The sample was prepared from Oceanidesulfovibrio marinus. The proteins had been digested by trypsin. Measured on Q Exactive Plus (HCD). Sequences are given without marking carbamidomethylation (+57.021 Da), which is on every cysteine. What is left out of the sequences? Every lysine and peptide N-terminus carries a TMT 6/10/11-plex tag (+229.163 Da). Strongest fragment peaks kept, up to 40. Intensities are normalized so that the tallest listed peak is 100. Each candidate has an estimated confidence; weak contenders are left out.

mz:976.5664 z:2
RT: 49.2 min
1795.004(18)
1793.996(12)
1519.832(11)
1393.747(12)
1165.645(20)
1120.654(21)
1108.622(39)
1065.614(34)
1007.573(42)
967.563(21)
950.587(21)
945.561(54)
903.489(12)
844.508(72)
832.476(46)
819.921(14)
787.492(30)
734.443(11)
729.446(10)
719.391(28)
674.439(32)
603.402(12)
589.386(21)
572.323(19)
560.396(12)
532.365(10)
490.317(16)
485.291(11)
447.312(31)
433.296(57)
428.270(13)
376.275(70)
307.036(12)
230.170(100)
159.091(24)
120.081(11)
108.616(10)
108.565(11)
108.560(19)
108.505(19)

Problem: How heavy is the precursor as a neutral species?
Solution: The calculation (m/z − 1.00728) × 2 returns 1951.118 Da.

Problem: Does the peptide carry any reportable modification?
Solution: No modification to report.

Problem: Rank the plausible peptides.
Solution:
1. PTGSFLLYGPTGVGK (confidence 99%)

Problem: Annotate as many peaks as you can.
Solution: [(120.081, "F immonium"), (230.170, "cleaved tag"), (376.275, "y1"), (428.270, "b2"), (433.296, "y2"), (485.291, "b3"), (532.365, "y3"), (572.323, "b4"), (589.386, "y4"), (719.391, "b5"), (787.492, "y6"), (832.476, "b6"), (844.508, "y7"), (945.561, "b7"), (967.563, "p-H2O 2+"), (1007.573, "y8"), (1108.622, "b8"), (1120.654, "y9"), (1165.645, "b9"), (1519.832, "b13")]